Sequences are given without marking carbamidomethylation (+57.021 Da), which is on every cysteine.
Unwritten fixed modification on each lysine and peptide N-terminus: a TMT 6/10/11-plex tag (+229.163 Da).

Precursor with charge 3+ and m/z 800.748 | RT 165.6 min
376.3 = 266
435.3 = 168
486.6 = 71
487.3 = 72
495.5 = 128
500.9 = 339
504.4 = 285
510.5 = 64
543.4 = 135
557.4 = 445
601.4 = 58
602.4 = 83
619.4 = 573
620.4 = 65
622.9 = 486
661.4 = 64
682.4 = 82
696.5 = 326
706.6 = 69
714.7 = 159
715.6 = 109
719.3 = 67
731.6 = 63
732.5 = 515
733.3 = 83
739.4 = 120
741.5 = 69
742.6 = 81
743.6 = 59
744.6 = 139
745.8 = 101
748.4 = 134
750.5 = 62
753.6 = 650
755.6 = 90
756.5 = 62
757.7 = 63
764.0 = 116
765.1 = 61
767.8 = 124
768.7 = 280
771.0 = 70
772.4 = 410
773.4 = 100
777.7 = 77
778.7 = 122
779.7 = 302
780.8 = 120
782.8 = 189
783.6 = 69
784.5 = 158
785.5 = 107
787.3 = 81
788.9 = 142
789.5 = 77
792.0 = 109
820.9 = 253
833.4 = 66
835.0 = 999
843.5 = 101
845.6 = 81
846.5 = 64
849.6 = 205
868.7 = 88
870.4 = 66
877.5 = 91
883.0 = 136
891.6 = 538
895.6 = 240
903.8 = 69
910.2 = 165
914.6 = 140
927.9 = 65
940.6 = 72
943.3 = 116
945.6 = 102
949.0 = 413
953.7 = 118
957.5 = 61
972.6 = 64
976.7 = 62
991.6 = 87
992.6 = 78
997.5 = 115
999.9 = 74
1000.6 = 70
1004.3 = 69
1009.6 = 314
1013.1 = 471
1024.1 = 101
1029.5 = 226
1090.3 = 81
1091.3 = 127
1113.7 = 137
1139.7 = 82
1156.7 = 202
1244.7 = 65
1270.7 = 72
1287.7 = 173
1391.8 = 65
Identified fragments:
* 376.3 = y1 +K
* 504.4 = y2 +Q
* 619.4 = y3 +D
* 732.5 = y4 +L
* 895.6 = y5 +Y
* 1009.6 = y6 +N
* 1156.7 = y7 +F
* 1287.7 = y8 +M
* 953.7 = y13^2
* 495.5 = b2 +QH
* 755.6 = b4 +PY
* 435.3 = b5^2 +N
* 1000.6 = b6 +M
* 500.9 = b6^2
* 1113.7 = b7 +I
* 557.4 = b7^2
* 1244.7 = b8 +M
* 622.9 = b8^2
* 1391.8 = b9 +F
* 696.5 = b9^2
* 753.6 = b10^2 +N
* 835.0 = b11^2 +Y
* 891.6 = b12^2 +L
* 949.0 = b13^2 +D
* 1013.1 = b14^2 +Q
* 487.3 = y2-NH3
* 601.4 = y3-H2O
* 602.4 = y3-NH3
* 877.5 = y5-H2O
* 991.6 = y6-H2O
* 1139.7 = y7-NH3
* 1270.7 = y8-NH3
* 744.6 = b10-H2O^2
* 972.6 = a6
* 620.4 = y3 isotope
* 733.3 = y4 isotope
Suggested sequence: QHPYNMIMFNYLDQK (confidence 99%)
PTMs: only the fixed ones
Formula: C104[13C]8H168N24[15N]2O28S2
Theoretical neutral mass: 2399.2172 Da
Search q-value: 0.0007
Protein match: Antiviral innate immune response receptor RIG-I (RIGI, O95786)
Residues: 380-394
Taxon: Homo sapiens
Measured neutral mass: 2399.222 Da

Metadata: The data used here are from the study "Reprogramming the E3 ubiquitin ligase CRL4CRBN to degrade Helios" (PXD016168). Organism of origin: Homo sapiens. The sample: run type: fraction series; strain: Jurkat; material: cells; health: T-cell acute lymphoblastic leukemia cell line; time: 4 hours; tmt channels: vehicle (DMSO) x3, ALV1 1 µM, ALV2 1 µM; fraction: 12. Digestion enzyme: trypsin. Spectra were acquired by CID fragmentation; the instrument was Orbitrap Fusion Lumos. Fragment masses are of low resolution, good to about 0.5 m/z.